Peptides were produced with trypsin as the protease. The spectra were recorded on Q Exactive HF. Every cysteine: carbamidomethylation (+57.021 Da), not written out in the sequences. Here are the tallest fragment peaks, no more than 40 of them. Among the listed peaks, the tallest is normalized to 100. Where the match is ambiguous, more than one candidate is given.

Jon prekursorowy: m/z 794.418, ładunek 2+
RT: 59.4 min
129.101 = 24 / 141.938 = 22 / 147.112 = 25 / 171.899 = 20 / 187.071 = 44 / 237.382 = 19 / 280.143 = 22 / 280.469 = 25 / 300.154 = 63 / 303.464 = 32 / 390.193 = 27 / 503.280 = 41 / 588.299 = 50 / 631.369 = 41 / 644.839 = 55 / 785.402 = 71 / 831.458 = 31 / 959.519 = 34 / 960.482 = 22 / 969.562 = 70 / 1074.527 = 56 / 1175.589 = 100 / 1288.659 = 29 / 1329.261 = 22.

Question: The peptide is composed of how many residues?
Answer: Length: 14 residues.

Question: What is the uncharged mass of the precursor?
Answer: Computed: 1586.821 Da. Method: (m/z − 1.00728) × 2.

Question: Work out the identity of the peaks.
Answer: 147.112 y1; 390.193 y3; 503.280 y4; 631.369 y5; 831.458 y7; 959.519 y8; 1074.527 y9; 1175.589 y10; 588.299 y10 2+; 1288.659 y11; 644.839 y11 2+; 187.071 b2; 300.154 b3; 129.101 y1-H2O; 785.402 p-H2O 2+

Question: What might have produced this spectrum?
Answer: EGILTDQAEKLNEK, probability 0.99

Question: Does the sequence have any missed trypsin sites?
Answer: Yes, 1: after K10.

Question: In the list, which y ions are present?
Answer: y1, y3, y4, y5, y7, y8, y9, y10 and y11.